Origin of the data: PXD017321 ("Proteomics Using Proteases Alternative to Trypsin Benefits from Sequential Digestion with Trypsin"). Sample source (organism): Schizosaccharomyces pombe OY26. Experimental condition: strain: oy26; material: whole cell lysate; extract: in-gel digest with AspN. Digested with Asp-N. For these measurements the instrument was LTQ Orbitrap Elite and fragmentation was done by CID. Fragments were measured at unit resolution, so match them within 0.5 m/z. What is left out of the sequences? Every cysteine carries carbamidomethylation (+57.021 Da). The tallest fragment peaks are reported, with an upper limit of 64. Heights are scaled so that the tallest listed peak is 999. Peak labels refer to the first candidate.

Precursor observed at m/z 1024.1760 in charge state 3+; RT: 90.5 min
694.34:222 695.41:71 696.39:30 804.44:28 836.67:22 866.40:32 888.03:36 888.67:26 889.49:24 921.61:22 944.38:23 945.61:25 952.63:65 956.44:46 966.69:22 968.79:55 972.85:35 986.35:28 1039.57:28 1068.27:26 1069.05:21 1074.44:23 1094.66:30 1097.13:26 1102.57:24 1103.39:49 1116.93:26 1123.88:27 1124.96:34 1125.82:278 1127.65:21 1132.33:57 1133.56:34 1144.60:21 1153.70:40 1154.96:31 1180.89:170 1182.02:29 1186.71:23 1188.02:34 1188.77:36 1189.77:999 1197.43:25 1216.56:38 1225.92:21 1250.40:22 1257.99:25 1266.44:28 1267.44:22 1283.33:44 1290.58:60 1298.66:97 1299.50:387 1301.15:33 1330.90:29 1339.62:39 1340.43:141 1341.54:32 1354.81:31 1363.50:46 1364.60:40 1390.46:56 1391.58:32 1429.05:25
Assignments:
| m/z | ion |
|---|---|
| 694.34 | y7 |
| 1298.66 | y23 2+ |
| 695.41 | y7 13C |
Sequence: DTEEPEAQLNPKRKIWEAIQPGFTSGE - 90%
Mods: none
Error: +0.6 ppm
Backbone bonds with an ion: 2 of 26
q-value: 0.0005
Protein's organism: Schizosaccharomyces pombe